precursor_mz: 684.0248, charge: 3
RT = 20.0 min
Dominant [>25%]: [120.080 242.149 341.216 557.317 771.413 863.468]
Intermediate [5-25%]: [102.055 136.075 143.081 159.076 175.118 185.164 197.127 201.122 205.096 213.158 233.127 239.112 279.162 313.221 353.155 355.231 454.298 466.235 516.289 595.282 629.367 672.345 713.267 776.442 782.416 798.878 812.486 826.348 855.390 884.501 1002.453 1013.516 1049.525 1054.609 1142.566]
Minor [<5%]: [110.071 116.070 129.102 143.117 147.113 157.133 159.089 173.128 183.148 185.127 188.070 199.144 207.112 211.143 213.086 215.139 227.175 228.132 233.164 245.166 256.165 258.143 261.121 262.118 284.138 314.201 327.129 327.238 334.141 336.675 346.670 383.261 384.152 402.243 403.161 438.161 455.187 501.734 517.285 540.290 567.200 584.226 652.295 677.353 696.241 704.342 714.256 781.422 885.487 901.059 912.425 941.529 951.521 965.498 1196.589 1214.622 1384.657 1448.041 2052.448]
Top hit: AAVVIPDNGAEEIVDPWVR - 99%
PTMs: none
Molecular formula: C92H144N24O29
Monoisotopic mass: 2049.0531 Da
Mass error: -0.3 ppm
Matched intensity: 41%
Bonds covered: 10 of 18
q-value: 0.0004
Protein match: Lysosome membrane protein 2-B (lmpB, Q9BKJ9)
Residues: 38-56
Protein's organism: Dictyostelium discoideum
Measured neutral mass: 2049.053 Da
Order not fixed by the main ion series: P6-A10, P16-V18
Peak identities:
mz,ion
102.055,E immonium
143.081,b(2)
159.089,W immonium
175.118,y(1)
242.149,b(3)
279.162,y(4)(2+)
313.221,a(4)
327.129,int(PDN)
336.675,y(5)(2+)
341.216,b(4)
383.261,int(AVVI)
384.152,int(PDNG)
454.298,b(5)
455.187,int(PDNGA)
540.290,y(4)-NH3
557.317,y(4)
584.226,int(PDNGAE)
672.345,y(5)
771.413,y(6)
798.878,y(14)(2+)
884.501,y(7)
1142.566,y(9)
1196.589,y(10)-NH3

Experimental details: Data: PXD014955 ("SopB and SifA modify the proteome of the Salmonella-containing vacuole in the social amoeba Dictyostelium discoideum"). The study's record names Dictyostelium discoideum and Salmonella enterica subsp. enterica serovar Typhimurium str. 14028S. Conditions of this sample: fraction: gel slice 3. Digested with trypsin. For these measurements the instrument was Q Exactive and fragmentation was done by HCD.